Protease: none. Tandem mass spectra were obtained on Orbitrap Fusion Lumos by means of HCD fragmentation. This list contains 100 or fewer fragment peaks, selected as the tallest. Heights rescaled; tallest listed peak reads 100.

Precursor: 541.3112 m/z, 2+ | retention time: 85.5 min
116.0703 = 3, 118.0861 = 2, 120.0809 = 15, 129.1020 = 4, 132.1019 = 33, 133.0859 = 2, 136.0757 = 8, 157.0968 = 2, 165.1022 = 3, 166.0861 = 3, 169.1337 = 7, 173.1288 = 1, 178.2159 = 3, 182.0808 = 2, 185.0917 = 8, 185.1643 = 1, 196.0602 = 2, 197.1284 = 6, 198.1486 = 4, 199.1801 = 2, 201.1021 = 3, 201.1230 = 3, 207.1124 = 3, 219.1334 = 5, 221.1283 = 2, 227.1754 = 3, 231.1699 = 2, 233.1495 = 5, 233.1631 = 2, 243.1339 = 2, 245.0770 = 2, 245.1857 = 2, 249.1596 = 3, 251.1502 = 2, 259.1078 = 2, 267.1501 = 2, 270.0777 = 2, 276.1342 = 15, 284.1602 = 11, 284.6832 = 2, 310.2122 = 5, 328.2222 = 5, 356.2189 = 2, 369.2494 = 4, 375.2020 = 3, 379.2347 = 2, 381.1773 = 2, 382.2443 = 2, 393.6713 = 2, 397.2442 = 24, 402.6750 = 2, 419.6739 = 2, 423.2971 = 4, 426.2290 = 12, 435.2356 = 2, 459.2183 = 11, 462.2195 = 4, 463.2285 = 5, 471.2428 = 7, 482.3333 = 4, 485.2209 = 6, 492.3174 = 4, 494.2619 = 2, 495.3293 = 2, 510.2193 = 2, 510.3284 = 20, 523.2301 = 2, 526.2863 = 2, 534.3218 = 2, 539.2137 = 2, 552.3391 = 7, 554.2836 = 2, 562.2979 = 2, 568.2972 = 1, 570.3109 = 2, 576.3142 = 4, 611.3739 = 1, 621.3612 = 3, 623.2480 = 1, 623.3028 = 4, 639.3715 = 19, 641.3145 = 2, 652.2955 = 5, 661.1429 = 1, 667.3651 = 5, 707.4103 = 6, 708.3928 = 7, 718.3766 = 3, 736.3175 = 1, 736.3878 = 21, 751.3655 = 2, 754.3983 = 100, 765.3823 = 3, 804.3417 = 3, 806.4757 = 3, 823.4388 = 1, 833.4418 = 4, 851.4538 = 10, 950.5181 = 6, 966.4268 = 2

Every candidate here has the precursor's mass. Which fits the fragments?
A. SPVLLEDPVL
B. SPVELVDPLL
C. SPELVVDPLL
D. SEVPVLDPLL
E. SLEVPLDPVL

A: SPVLLEDPVL.

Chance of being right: 99%
Annotation: {"132.1019": "y1", "157.0968": "a2", "169.1337": "internal PV-CO", "185.0917": "b2", "197.1284": "internal PV", "199.1801": "internal LL-CO", "227.1754": "internal LL", "231.1699": "y2", "243.1339": "internal LE", "245.0770": "internal ED", "284.1602": "b3", "310.2122": "y3-H2O", "328.2222": "y3", "356.2189": "internal LLE", "369.2494": "a4", "379.2347": "b4-H2O", "397.2442": "b4", "423.2971": "internal PVLL", "471.2428": "internal LLED", "482.3333": "a5", "492.3174": "b5-H2O", "510.3284": "b5", "552.3391": "internal PVLLE", "554.2836": "y5-H2O", "611.3739": "a6", "621.3612": "b6-H2O", "639.3715": "b6", "667.3651": "y6-H2O", "736.3878": "b7-H2O", "754.3983": "b7", "833.4418": "b8-H2O", "851.4538": "b8", "950.5181": "b9"}